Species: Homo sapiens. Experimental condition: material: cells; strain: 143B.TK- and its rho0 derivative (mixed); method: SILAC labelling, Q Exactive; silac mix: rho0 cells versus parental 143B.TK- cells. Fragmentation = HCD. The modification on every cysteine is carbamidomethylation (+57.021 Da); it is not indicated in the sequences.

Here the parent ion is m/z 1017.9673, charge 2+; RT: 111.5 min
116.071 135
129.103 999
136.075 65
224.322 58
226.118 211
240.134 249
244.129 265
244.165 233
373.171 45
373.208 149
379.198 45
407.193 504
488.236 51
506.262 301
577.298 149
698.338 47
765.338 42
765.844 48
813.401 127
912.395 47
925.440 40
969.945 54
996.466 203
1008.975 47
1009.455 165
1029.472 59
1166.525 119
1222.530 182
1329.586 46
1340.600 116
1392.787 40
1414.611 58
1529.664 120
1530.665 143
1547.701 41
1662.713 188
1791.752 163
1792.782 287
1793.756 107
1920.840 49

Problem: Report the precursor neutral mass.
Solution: From (m/z − 1.00728) × 2 we get 2033.920 Da.

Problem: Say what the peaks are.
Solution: {"116.071": "y1 +P", "244.165": "y2 +K", "373.208": "y3 +E", "488.236": "y4 +D", "813.401": "y7 +PVE", "1029.472": "y9 +SE", "1166.525": "y10 +H", "1329.586": "y11 +Y", "1529.664": "y13 +AE", "765.338": "y13^2", "244.129": "b2 +[Carbamyl]-SL", "407.193": "b3 +Y", "506.262": "b4 +V", "577.298": "b5 +A", "1222.530": "b10", "1547.701": "b13 +PVE", "1662.713": "b14 +D", "1791.752": "b15 +E", "698.338": "y6-H2O", "226.118": "b2-H2O", "379.198": "a3", "1008.975": "p-H2O^2", "1009.455": "p-NH3^2", "373.171": "internal-DEK", "136.075": "imm. Y", "765.844": "y13^2 13C", "1530.665": "y13 13C"}

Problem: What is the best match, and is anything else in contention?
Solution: [Carbamyl]-SLYVAEYHSEPVEDEKP (99%)

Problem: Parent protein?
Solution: Probable ATP-dependent RNA helicase DDX6 (DDX6, P26196), residues 467 to 483.

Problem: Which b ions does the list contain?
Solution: b2, b3, b4, b5, b10, b13, b14 and b15.

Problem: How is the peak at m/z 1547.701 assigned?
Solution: You are looking at b13 at m/z 1547.701, which corresponds to the first 13 residues (SLYVAEYHSEPVE), charge 1+.